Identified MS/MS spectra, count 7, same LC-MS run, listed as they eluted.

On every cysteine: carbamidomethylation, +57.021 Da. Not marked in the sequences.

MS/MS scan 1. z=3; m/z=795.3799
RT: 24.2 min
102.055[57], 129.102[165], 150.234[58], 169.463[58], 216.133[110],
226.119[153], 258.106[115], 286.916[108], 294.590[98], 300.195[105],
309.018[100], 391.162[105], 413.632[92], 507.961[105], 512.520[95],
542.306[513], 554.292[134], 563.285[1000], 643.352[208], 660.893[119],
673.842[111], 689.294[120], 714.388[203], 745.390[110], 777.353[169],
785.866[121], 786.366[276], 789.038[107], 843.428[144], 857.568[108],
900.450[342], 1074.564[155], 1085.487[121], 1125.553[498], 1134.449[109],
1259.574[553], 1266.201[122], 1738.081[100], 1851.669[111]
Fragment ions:
* 102.055 = imm. E
* 216.133 = b2
* 226.119 = int. PQ
* 258.106 = int. QE
* 542.306 = y5
* 563.285 = y11^2
* 643.352 = y6
* 714.388 = y7
* 843.428 = y8
* 900.450 = y9
* 1125.553 = y11
* 1259.574 = b12
Possible identities:
1. SKPDASSISQEEPQGEATPVGNR [0.90]

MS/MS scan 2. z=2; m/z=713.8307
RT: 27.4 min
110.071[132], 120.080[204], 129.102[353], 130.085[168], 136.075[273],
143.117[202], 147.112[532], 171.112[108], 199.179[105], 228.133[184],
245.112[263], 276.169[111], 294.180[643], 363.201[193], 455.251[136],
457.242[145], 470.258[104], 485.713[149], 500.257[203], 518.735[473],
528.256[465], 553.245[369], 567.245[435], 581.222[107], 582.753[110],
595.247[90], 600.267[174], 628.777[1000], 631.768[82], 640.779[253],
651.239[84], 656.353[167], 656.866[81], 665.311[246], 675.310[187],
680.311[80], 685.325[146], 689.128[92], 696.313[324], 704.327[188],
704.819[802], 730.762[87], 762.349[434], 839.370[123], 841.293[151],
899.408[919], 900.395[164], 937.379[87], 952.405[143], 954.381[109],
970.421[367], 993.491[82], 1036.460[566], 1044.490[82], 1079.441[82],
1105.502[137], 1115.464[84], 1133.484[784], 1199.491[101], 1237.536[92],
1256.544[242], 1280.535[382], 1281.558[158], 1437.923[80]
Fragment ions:
* 110.071 = imm. H
* 120.080 = imm. F
* 129.102 = y1-H2O
* 130.085 = y1-NH3
* 136.075 = imm. Y
* 143.117 = a2
* 147.112 = y1
* 171.112 = b2
* 228.133 = b3
* 276.169 = y2-H2O
* 294.180 = y2
* 457.242 = y3
* 485.713 = b9^2
* 500.257 = a5
* 518.735 = y8^2
* 528.256 = b5
* 567.245 = b10^2
* 600.267 = y9^2
* 628.777 = y10^2
* 631.768 = b11-H2O^2
* 640.779 = b11^2
* 665.311 = b6
* 675.310 = y5
* 685.325 = y11^2
* 704.819 = prec-H2O^2
* 762.349 = y6
* 839.370 = b8
* 899.408 = y7
* 952.405 = b9-H2O
* 970.421 = b9
* 1036.460 = y8
* 1115.464 = b10-H2O
* 1133.484 = b10
* 1256.544 = y10
* 1280.535 = b11
Possible identities:
1. GIGYHHSSMYFK [0.99]

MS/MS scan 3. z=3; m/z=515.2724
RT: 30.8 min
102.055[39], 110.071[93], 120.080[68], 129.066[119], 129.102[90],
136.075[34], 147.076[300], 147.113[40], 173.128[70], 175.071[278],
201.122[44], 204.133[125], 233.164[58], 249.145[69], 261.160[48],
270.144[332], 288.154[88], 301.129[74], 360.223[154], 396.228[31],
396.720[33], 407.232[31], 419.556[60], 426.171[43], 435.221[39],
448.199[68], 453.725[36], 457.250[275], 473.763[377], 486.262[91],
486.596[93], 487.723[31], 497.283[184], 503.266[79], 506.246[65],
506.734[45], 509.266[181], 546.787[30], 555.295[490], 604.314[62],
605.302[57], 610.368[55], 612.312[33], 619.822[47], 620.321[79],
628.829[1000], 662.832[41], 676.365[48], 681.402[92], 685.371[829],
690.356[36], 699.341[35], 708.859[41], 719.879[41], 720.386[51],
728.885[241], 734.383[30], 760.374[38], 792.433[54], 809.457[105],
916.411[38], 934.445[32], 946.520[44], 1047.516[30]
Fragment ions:
* 110.071 = imm. H
* 120.080 = imm. F
* 129.102 = y1-H2O
* 136.075 = imm. Y
* 147.076 = a2
* 147.113 = y1
* 173.128 = int. SL-CO
* 175.071 = b2
* 201.122 = int. SL
* 204.133 = y2
* 233.164 = int. LF-CO
* 249.145 = y5^2
* 261.160 = int. LF
* 270.144 = b3-H2O
* 288.154 = b3
* 301.129 = int. YH
* 360.223 = y4
* 396.720 = y8-NH3^2
* 419.556 = y11^3
* 435.221 = b4
* 448.199 = int. FYH
* 457.250 = y12^3
* 473.763 = y9^2
* 486.262 = y13^3
* 486.596 = y13^3 M+1
* 497.283 = y5
* 509.266 = prec-H2O^3
* 555.295 = y10^2
* 610.368 = y6
* 620.321 = y11-NH3^2
* 628.829 = y11^2
* 681.402 = y7
* 685.371 = y12^2
* 719.879 = y13-H2O^2
* 720.386 = y13-H2O^2 M+1
* 728.885 = y13^2
* 792.433 = y8-NH3
* 809.457 = y8
* 934.445 = b8
* 946.520 = y9
* 1047.516 = b9
Possible identities:
1. SSLFYHQAIHGVGK [0.99]

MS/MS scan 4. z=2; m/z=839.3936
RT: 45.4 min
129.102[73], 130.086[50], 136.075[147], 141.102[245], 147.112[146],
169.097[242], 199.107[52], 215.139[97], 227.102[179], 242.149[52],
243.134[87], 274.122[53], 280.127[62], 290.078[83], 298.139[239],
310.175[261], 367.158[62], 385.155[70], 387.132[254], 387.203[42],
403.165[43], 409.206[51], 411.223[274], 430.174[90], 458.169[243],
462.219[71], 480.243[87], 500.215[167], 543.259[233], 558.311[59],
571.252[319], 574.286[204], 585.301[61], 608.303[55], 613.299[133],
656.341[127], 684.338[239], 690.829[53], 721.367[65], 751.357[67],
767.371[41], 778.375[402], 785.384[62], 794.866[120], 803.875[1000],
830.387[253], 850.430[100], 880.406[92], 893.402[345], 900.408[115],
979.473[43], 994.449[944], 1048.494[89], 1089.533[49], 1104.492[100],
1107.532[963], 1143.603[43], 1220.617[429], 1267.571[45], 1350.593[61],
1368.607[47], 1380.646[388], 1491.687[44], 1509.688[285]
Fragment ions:
* 129.102 = y1-H2O
* 130.086 = y1-NH3
* 136.075 = imm. Y
* 141.102 = a2
* 147.112 = y1
* 169.097 = b2
* 199.107 = int. PE-CO
* 215.139 = int. LT
* 227.102 = int. PE
* 274.122 = int. CL
* 280.127 = b3-H2O
* 290.078 = int. EC
* 298.139 = b3
* 310.175 = y2
* 385.155 = int. ECL-H2O
* 387.132 = int. PEC
* 387.203 = int. CLL
* 403.165 = int. ECL
* 411.223 = y3
* 430.174 = a4
* 458.169 = b4
* 500.215 = int. PECL
* 543.259 = a5
* 571.252 = b5
* 574.286 = y4
* 613.299 = int. PECLL
* 656.341 = a6
* 684.338 = b6
* 690.829 = y11^2
* 767.371 = b7-H2O
* 778.375 = y6
* 785.384 = b7
* 794.866 = y13-H2O^2
* 803.875 = y13^2
* 830.387 = prec-H2O^2
* 893.402 = y7
* 900.408 = b8
* 994.449 = y8
* 1104.492 = b10
* 1107.532 = y9
* 1220.617 = y10
* 1267.571 = b11
* 1350.593 = b12-H2O
* 1368.607 = b12
* 1380.646 = y11
* 1491.687 = y12-H2O
* 1509.688 = y12
Possible identities:
1. APECLLTDGFYTYK [0.99]

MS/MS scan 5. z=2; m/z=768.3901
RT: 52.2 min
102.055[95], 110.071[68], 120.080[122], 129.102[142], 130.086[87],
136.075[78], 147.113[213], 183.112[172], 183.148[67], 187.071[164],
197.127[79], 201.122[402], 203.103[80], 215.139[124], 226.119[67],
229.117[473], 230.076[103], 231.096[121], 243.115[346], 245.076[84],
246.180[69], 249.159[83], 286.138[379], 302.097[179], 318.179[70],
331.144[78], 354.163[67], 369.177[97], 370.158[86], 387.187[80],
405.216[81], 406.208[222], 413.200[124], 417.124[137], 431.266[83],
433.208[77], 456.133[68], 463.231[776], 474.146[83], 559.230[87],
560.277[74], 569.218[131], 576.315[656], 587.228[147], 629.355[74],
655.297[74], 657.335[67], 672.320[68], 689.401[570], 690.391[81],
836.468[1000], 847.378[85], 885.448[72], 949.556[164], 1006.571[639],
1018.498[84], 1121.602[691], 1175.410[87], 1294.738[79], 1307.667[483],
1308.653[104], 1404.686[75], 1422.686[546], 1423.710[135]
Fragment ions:
* 102.055 = imm. E
* 120.080 = imm. F
* 129.102 = y1-H2O
* 130.086 = y1-NH3
* 147.113 = y1
* 187.071 = int. GE
* 201.122 = a2
* 229.117 = b2
* 245.076 = int. ED
* 246.180 = y2
* 286.138 = b3
* 302.097 = int. DGE
* 318.179 = int. GLF
* 331.144 = int. LGC
* 406.208 = y3
* 417.124 = int. DGED
* 431.266 = int. GLFL
* 433.208 = int. DGLF
* 463.231 = y4
* 559.230 = a6
* 569.218 = b6-H2O
* 576.315 = y5
* 587.228 = b6
* 689.401 = y6
* 836.468 = y7
* 847.378 = b8
* 949.556 = y8
* 1006.571 = y9
* 1121.602 = y10
* 1307.667 = y12
* 1404.686 = y13-H2O
* 1422.686 = y13
Possible identities:
1. IDGEDGLFLLGCVK [0.99]

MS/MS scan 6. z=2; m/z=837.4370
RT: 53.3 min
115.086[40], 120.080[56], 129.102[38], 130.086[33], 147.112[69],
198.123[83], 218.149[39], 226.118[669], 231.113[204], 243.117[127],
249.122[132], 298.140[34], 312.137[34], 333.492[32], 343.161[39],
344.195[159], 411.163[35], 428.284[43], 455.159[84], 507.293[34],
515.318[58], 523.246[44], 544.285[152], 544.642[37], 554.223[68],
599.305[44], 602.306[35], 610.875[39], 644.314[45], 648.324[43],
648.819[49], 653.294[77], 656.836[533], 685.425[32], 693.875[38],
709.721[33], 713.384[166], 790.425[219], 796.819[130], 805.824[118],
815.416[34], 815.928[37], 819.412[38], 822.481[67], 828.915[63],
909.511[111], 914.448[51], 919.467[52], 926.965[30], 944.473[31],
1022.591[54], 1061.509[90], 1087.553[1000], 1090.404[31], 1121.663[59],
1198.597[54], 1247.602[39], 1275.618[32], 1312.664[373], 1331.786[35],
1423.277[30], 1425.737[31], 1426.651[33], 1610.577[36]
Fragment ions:
* 120.080 = imm. F
* 129.102 = y1-H2O
* 130.086 = y1-NH3
* 147.112 = y1
* 198.123 = int. PQ-CO
* 226.118 = int. PQ
* 231.113 = b2-H2O
* 249.122 = b2
* 298.140 = int. PAE
* 344.195 = b3-H2O
* 507.293 = y4
* 523.246 = int. PQPAE
* 544.285 = y9^2
* 599.305 = y10-H2O^2
* 644.314 = int. PWNFV
* 648.324 = y11-NH3^2
* 656.836 = y11^2
* 713.384 = y12^2
* 790.425 = y6
* 828.915 = prec-NH3^2
* 919.467 = y7
* 1087.553 = y9
* 1198.597 = y10-NH3
* 1312.664 = y11
* 1425.737 = y12
Possible identities:
1. FTLPQPAEPWNFVK [0.99]

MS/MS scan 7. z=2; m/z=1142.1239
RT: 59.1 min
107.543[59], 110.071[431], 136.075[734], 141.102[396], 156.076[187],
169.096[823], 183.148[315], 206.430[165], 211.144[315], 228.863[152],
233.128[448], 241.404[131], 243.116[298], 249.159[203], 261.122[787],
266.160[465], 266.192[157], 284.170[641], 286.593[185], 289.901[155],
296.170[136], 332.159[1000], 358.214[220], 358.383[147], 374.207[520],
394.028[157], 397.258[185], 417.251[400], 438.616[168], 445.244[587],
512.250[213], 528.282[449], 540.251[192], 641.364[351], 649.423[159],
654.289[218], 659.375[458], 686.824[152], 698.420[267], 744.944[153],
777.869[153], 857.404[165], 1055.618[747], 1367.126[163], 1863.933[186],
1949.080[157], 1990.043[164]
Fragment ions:
* 110.071 = imm. H
* 136.075 = imm. Y
* 141.102 = a2
* 169.096 = b2
* 266.160 = y2-H2O
* 284.170 = y2
* 332.159 = b3
* 358.214 = int. PIF
* 374.207 = int. PYI
* 397.258 = y3
* 417.251 = a4
* 445.244 = b4
* 659.375 = int. PIFSTL
* 698.420 = y6
* 1055.618 = y9
Possible identities:
1. APYIASGNNLNIPIFSTLIHK [0.90]

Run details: Experimental condition: run type: standard. The data were collected using HCD fragmentation. The sample consists of synthetic peptides.